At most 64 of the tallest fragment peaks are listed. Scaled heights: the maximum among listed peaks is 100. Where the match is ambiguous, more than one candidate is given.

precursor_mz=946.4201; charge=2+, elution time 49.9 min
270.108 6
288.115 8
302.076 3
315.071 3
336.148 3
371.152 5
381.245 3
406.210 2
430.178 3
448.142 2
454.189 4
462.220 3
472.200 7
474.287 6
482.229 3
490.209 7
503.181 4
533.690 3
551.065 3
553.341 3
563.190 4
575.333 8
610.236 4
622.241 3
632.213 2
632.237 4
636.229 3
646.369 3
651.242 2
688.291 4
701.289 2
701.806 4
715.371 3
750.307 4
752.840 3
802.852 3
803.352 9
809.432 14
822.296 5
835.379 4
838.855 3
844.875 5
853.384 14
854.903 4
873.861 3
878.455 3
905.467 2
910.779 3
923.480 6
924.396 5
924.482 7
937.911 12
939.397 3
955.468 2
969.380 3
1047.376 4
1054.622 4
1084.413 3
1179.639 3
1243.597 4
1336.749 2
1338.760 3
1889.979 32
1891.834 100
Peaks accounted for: 474.287 = y(4), 575.333 = y(5) +T, 646.369 = y(6) +A, 809.432 = y(7) +Y, 923.480 = y(8) +N, 701.806 = y(12)^2+, 802.852 = y(14)^2+ +TT, 853.384 = y(15)^2+ +T, 288.115 = b(3) +GET, 490.209 = b(5) +TT, 822.296 = b(8) +C[+57.0215]GD, 905.467 = y(8)-H2O, 844.875 = y(15)-NH3^2+, 270.108 = b(3)-H2O, 371.152 = b(4)-H2O, 472.200 = b(5)-H2O, 632.237 = b(6)-H2O, 937.911 = parent-NH3^2+
Putative peptide: GETTTC[+57.0215]GDFNYATDLVK (confidence 99%)
PTMs: carbamidomethylation on C6 | Error: -2.6 ppm | Share of listed intensity explained: 30% | Termini: one end was not made by the enzyme

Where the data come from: The digestion used trypsin.